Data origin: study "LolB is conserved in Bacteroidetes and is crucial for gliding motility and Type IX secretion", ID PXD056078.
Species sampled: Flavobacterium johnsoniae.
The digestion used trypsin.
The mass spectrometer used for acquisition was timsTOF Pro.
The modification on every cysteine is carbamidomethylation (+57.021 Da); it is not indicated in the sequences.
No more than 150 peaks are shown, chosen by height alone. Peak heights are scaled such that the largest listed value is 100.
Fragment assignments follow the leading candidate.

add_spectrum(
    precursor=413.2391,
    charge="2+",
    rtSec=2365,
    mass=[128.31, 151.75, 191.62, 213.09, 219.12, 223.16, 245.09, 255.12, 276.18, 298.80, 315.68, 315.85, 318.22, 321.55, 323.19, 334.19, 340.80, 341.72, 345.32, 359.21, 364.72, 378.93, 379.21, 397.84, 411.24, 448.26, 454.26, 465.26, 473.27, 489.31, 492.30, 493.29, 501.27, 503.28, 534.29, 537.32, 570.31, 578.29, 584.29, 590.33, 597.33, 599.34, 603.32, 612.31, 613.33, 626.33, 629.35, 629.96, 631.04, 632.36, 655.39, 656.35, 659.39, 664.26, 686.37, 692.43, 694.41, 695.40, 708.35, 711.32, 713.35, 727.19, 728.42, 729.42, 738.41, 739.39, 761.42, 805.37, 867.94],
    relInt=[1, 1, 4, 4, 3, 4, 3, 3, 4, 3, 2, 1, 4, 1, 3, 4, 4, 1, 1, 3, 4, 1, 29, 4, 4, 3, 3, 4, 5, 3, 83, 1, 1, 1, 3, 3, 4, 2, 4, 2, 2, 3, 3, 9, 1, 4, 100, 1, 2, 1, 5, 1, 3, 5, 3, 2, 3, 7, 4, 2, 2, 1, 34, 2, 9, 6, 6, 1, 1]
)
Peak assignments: y3 +FGR 379.21, y4 +L 492.30, y5 +H 629.35, y6 +V 728.42, y6^2+ 364.72, b3 +PVH 334.19, y6 M+1 729.42
ID: PVHLFGR (strong, 85%); or something unlisted (very weak, 15%)
Elemental formula: C39H60N12O8 | Theoretical neutral mass: 824.4657 Da | Precursor mass error: -2.5 ppm | Share of listed intensity explained: 59% | Bond coverage: 4 of 6 | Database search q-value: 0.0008 | Precursor neutral mass: 824.464 Da | Order taken from the database: F5-R7